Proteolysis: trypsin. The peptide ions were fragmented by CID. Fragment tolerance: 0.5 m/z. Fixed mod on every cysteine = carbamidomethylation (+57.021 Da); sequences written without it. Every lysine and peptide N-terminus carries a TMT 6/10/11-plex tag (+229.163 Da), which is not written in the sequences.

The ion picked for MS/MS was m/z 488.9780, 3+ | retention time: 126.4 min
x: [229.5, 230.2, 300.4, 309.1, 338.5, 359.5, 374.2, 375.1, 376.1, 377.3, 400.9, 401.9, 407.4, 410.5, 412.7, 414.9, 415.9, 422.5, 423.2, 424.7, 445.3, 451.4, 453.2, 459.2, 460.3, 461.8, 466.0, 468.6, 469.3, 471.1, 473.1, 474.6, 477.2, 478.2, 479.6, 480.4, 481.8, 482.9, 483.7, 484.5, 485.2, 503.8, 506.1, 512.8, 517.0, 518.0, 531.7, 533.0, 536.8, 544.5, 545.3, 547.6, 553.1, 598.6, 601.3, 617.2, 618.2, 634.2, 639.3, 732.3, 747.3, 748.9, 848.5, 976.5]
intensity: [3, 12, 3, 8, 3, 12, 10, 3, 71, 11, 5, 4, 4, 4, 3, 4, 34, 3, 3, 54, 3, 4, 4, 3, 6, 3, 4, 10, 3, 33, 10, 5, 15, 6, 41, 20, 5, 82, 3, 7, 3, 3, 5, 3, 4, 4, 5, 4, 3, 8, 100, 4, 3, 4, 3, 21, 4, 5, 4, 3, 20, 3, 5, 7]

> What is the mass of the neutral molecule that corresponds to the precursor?
M = (m/z − 1.00728) × 3 = 1463.912 Da.

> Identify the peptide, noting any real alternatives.
YIQLTQLK (99%)

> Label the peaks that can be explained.
* 545.3 = b7++
* 482.9 = precursor-H2O+++
* 376.1 = y1
* 424.7 = b5++
* 415.9 = y5++ or b5-H2O++
* 471.1 = y2-H2O or y6-H2O++
* 617.2 = y3
* 747.3 = b4
* 359.5 = y4++
* 377.3 = y1 isotope
* 374.2 = b4++
* 976.5 = b6
* 634.2 = b3
* 506.1 = b2
* 848.5 = b5
* 618.2 = y3 isotope

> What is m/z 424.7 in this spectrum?
Peak at m/z 424.7, assigned b5++: the first 5 residues (YIQLT), charge 2+.

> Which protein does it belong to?
Tetratricopeptide repeat protein 9B (TTC9B, Q8N6N2, Homo sapiens), residues 210 to 217; number of other genes with the same peptide: 1.